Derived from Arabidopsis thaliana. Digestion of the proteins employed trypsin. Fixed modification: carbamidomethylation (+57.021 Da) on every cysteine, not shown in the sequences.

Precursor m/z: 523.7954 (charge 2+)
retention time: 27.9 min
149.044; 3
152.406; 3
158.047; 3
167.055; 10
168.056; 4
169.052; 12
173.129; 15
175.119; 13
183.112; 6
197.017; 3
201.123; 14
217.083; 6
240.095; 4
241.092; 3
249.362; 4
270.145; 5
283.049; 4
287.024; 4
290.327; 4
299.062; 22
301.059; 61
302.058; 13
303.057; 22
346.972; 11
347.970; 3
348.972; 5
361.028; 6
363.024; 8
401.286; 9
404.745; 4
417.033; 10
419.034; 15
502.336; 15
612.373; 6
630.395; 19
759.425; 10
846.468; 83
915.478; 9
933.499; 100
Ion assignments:
m/z 175.119: y1
m/z 401.286: y3
m/z 502.336: y4
m/z 630.395: y5
m/z 846.468: y7
m/z 933.499: y8
m/z 201.123: b2
m/z 183.112: b2-H2O
m/z 270.145: b3-H2O
m/z 173.129: a2
m/z 217.083: int. SE
Top candidate: ISSEQTLIR
Conf.: 99%
PTMs: none; Formula: C44H79N13O16; Calculated mass: 1045.5768 Da; Precursor error: -0.5 ppm; Explained intensity: 52%